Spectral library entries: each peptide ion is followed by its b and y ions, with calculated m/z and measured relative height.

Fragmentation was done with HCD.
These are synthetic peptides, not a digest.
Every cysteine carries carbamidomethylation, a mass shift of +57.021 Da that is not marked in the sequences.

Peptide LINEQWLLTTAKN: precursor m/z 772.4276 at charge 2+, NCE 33
133.061 9 y1
227.175 81 b2
261.156 68 y2
324.190 2 y6(2+)
332.193 35 y3
341.218 51 b3
433.241 53 y4
470.261 23 b4
534.288 100 y5
537.801 2 y9(2+)
598.320 15 b5
647.372 75 y6
760.456 58 y7
784.399 33 b6
897.483 12 b7
946.536 67 y8
1010.567 3 b8
1074.594 31 y9
1111.615 2 b9
1203.637 24 y10
1317.680 65 y11
1430.764 3 y12

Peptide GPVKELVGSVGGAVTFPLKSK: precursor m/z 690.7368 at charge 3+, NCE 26
147.113 13 y1
155.081 11 b2
234.145 12 y2
254.150 12 b3
286.692 3 y5(2+)
360.226 4 y6(2+)
362.240 7 y3
382.245 6 b4
410.750 6 y7(2+)
434.250 9 b9(2+)
460.284 23 y8(2+)
483.785 4 b10(2+)
495.803 9 y9(2+)
511.287 9 b5
512.295 11 b11(2+)
524.313 25 y10(2+)
540.806 14 b12(2+)
552.824 44 y11(2+)
572.377 63 y5
576.325 28 b13(2+)
602.358 15 y12(2+)
624.372 12 b6
625.859 12 b14(2+)
645.874 6 y13(2+)
674.385 26 y14(2+)
676.383 25 b15(2+)
719.445 35 y6
723.440 27 b7
723.919 15 y15(2+)
780.461 27 b8
820.493 100 y7
844.983 26 y17(2+)
867.493 35 b9
909.030 15 y18(2+)
919.033 4 b19(2+)
919.561 41 y8
958.564 8 y19(2+)
962.549 6 b20(2+)
966.562 18 b10
990.598 9 y9
1023.583 7 b11
1047.620 22 y10
1080.605 9 b12
1104.641 51 y11
1151.642 23 b13

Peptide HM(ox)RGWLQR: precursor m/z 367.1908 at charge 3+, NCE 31
175.119 100 y1
221.105 9 b3(2+)
303.178 40 y2
408.235 23 y6(2+)
416.262 55 y3
481.753 15 y7(2+)
602.341 8 y4
659.362 43 y5

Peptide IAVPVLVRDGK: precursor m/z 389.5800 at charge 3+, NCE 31
147.113 2 y1
185.128 38 b2
204.134 14 y2
284.197 1 b3
319.161 2 y3
344.211 3 y6(2+)
381.250 1 b4
393.745 5 y7(2+)
442.272 78 y8(2+)
475.262 6 y4
491.806 4 y9(2+)
574.331 25 y5
687.415 100 y6
786.483 47 y7
883.536 29 y8

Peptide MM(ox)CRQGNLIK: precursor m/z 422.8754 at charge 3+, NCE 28
147.113 41 y1
260.197 11 y2
279.083 7 b2
298.111 2 b4(2+)
362.140 2 b5(2+)
373.281 3 y3
390.651 1 b6(2+)
414.756 6 y7(2+)
447.673 25 b7(2+)
487.324 2 y4
494.771 78 y8(2+)
504.215 12 b8(2+)
544.345 5 y5
568.289 100 y9(2+)
672.404 3 y6
894.338 9 b7
1007.422 9 b8

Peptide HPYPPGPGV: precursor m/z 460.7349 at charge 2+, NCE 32
118.086 23 y1
175.108 4 y2
235.119 38 b2
248.121 3 b4(2+)
272.160 74 y3
296.648 2 b5(2+)
325.158 4 b6(2+)
329.182 8 y4
398.182 31 b3
426.235 12 y5
495.235 20 b4
523.287 15 y6
592.288 3 b5
649.309 100 b6
803.383 18 b8